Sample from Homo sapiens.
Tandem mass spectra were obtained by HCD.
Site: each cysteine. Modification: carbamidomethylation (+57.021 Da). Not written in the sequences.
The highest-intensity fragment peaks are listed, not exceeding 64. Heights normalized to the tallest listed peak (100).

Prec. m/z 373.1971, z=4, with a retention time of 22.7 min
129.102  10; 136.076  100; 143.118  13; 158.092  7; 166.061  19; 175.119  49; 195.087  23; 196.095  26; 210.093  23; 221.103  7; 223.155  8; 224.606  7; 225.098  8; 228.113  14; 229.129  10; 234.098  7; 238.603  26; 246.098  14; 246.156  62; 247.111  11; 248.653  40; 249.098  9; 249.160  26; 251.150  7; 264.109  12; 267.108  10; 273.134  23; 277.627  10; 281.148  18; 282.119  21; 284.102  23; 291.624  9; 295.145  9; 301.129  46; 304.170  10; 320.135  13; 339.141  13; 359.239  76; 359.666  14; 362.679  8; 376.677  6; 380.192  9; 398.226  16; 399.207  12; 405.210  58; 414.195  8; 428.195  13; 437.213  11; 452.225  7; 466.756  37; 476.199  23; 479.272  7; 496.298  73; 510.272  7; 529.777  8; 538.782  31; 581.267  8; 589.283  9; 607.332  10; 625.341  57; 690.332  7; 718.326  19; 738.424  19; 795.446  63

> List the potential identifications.
IYHGSHGLEHIAR
Chance of being right: 0.99
Lower-ranked matches: none close

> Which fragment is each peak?
* 136.08 = immonium Y
* 359.24 = y3+
* 496.30 = y4+
* 795.45 = y7+
* 246.16 = y2+
* 405.21 = y11+++
* 625.34 = y5+
* 175.12 = y1+
* 301.13 = int(YH)
* 248.65 = y4++
* 466.76 = y8++
* 538.78 = y10++
* 249.16 = a2+
* 195.09 = int(HG)
* 273.13 = int(YH-CO)
* 282.12 = int(HGS)
* 738.42 = y6+
* 398.23 = y7++
* 339.14 = int(GSHG)
* 264.11 = int(HGS-H2O)
* 437.21 = int(HGLE)
* 267.11 = int(EH)
* 304.17 = y5-H2O++
* 229.13 = y2-NH3+
* 607.33 = y5-H2O+
* 249.10 = int(EH-H2O)
* 380.19 = int(LEH)
* 225.10 = int(SH)
* 223.16 = int(HI-CO)
* 529.78 = y10-H2O++
* 251.15 = int(HI)
* 479.27 = y4-NH3+
* 158.09 = y1-NH3+
* 510.27 = y9++
* 376.68 = b7++

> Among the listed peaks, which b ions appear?
b7.

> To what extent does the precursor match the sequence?
The calculated m/z equals 373.1969; accordingly, the error equals +0.5 ppm.